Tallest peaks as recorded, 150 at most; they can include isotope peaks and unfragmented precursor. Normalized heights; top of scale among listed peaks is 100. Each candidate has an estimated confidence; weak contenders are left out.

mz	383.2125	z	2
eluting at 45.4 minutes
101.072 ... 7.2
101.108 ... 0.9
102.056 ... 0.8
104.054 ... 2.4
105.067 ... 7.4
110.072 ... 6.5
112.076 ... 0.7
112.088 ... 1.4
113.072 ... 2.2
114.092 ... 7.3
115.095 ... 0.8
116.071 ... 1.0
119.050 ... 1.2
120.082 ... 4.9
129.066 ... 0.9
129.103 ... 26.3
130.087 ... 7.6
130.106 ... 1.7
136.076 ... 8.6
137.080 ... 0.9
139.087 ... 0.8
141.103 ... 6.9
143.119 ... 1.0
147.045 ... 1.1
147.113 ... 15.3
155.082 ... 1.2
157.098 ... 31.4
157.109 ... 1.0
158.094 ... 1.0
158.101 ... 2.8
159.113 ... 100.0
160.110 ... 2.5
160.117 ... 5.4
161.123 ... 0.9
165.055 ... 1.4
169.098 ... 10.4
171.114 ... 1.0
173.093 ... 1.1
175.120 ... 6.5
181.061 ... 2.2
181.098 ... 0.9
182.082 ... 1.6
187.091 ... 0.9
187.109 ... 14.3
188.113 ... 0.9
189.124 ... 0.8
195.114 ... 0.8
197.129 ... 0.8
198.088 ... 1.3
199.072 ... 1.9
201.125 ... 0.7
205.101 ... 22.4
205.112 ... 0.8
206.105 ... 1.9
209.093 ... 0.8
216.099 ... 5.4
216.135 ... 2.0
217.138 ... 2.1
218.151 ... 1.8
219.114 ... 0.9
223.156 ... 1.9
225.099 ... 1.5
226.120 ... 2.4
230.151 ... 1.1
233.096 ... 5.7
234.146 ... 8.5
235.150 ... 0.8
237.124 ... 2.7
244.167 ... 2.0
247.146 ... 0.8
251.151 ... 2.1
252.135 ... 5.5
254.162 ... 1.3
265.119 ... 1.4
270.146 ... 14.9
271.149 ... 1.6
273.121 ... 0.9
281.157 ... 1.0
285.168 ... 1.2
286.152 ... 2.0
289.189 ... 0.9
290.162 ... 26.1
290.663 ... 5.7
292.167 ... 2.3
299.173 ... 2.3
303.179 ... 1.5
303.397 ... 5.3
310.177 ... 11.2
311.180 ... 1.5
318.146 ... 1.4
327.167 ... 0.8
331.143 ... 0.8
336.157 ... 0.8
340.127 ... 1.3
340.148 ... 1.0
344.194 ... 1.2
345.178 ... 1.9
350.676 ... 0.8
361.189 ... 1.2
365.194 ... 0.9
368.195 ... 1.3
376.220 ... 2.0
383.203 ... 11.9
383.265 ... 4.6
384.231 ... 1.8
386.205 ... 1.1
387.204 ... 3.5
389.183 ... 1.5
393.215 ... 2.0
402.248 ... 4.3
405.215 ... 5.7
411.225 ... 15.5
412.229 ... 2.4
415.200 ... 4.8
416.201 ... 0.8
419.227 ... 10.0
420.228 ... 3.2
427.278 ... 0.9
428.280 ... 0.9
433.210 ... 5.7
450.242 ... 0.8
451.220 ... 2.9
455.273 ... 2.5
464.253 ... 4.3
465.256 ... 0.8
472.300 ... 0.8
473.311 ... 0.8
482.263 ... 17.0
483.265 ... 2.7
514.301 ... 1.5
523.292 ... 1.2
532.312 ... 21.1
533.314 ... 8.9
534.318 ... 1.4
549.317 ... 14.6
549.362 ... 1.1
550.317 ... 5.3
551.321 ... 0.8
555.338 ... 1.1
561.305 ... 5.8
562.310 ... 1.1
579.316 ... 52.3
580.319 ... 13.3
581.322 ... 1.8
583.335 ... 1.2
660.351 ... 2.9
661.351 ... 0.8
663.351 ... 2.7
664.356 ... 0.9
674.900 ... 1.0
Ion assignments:
147.113,y1+ +K
310.177,y2+ +Y
411.225,y3+ +T
482.263,y4+ +A
579.316,y5+ +P
290.162,y5++
187.109,b2+ +SV
129.103,y1-H2O+
130.087,y1-NH3+
292.167,y2-H2O+
393.215,y3-H2O+
464.253,y4-H2O+
561.305,y5-H2O+
281.157,y5-H2O++
169.098,b2-H2O+
159.113,a2+
155.082,int(AT-H2O)
173.093,int(AT)
197.129,int(VP)
237.124,int(TY-CO)
252.135,int(PAT-H2O)
265.119,int(TY)
270.146,int(PAT)
318.146,int(ATY-H2O)
336.157,int(ATY)
433.210,int(PATY)
101.108,imm(K)
136.076,imm(Y)
130.106,y1-H2O+ iso1
137.080,imm(Y) iso1
160.117,a2+ iso1
188.113,b2+ iso1
271.149,int(PAT) iso1
290.663,y5++ iso1
311.180,y2+ iso1
412.229,y3+ iso1
465.256,y4-H2O+ iso1
483.265,y4+ iso1
562.310,y5-H2O+ iso1
580.319,y5+ iso1
581.322,y5+ iso2
Leading candidate: SVPATYK
Confidence in the match: 95%
Molecular formula: C35H56N8O11 | Mass error: +4.7 ppm | Matched intensity: 54% | Bonds covered: 5 of 6 | Precursor neutral mass: 764.410 Da

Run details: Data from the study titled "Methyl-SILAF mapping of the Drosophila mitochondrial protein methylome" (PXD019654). organism=Drosophila melanogaster. Proteins were proteolysed with trypsin. These are HCD spectra.